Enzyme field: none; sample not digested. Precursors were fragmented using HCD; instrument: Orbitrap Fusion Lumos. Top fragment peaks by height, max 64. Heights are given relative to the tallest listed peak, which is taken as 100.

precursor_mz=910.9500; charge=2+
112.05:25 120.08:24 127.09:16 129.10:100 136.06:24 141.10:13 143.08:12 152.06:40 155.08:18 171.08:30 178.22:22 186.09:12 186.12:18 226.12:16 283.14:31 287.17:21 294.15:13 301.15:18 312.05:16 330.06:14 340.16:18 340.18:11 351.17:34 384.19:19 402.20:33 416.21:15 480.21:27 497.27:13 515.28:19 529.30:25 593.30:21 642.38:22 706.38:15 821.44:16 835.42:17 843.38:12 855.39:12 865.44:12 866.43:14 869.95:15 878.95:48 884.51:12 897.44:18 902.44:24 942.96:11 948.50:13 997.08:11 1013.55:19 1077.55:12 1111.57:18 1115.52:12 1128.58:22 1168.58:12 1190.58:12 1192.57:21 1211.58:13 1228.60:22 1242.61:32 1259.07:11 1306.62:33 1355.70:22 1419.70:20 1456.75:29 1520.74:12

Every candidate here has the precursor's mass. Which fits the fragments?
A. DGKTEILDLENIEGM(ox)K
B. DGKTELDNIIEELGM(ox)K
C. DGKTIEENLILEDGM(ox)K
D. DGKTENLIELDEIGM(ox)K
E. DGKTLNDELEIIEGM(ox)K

E, i.e. DGKTLNDELEIIEGM(ox)K. b and y ions matched: 9 for A, 10 for B, 9 for C, 8 for D and 17 for E.

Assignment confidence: very high
Marked peaks: y2 at 294.15, y3 at 351.17, y4 at 480.21, y5 at 593.30, y6 at 706.38, y7 at 835.42, y8 at 948.50, y9 at 1077.55, y10 at 1192.57, y11 at 1306.62, y12 at 1419.70, y13 at 1520.74, b3 at 301.15, b4 at 402.20, b5 at 515.28, b10 at 1115.52, b11 at 1228.60, y1-H2O at 129.10, y3-CH4SO at 287.17, y4-CH4SO at 416.21, y5-CH4SO at 529.30, y6-CH4SO at 642.38, y8-CH4SO at 884.51, y9-CH4SO at 1013.55, y10-CH4SO at 1128.58, y12-CH4SO at 1355.70, y13-CH4SO at 1456.75, b3-H2O at 283.14, b4-H2O at 384.19, b5-H2O at 497.27, b8-H2O at 855.39, b11-NH3 at 1211.58, parent-CH4SO²⁺ at 878.95